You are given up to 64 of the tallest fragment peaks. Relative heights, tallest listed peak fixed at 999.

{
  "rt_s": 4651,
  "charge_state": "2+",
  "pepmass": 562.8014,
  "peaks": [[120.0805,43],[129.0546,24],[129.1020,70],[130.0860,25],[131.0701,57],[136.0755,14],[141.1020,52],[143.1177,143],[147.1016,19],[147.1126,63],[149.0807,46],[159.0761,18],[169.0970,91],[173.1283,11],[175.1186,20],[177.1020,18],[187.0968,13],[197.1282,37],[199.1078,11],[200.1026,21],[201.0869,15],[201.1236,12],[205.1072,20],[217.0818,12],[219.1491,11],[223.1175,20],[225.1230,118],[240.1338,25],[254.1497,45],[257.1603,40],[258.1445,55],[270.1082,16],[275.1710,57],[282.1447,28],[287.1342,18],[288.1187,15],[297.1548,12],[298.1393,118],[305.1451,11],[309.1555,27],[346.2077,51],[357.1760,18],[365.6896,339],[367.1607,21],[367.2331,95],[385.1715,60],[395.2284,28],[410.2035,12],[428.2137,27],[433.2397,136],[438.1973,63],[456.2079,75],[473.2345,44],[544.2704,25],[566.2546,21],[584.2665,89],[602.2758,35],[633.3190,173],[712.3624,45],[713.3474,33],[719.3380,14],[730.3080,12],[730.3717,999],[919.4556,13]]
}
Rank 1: (-17.03)-QLGLPAESAQK
Probability correct: 99%
Competing matches: none close
PTMs: cyclisation to pyroglutamate on the N-terminus
Mass error: +0.8 ppm
Protein's organism: Marchantia polymorpha
Peak labels:
y1-H2O: 129.1020
y1-NH3: 130.0860
int(PA-CO): 141.1020
y1: 147.1126
int(SA): 159.0761
int(PA): 169.0970
a2: 197.1282
int(AQ): 200.1026
int(AE): 201.0869
int(ES): 217.0818
b2: 225.1230
a3: 254.1497
y2-H2O: 257.1603
y2-NH3: 258.1445
int(AES-H2O): 270.1082
y2: 275.1710
b3: 282.1447
int(SAQ): 287.1342
int(AES): 288.1187
int(PAE): 298.1393
y3: 346.2077
y7-NH3^2: 357.1760
y7^2: 365.6896
a4: 367.2331
int(PAES): 385.1715
b4: 395.2284
y4: 433.2397
int(PAESA): 456.2079
y5-H2O: 544.2704
int(PAESAQ): 584.2665
y6: 633.3190
y7-H2O: 712.3624
y7-NH3: 713.3474
y7: 730.3717

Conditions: The sample material stems from Marchantia polymorpha. Enzymatic digestion was performed using trypsin. Mass spectrometer: Orbitrap Exploris 480. Fragmentation method: HCD.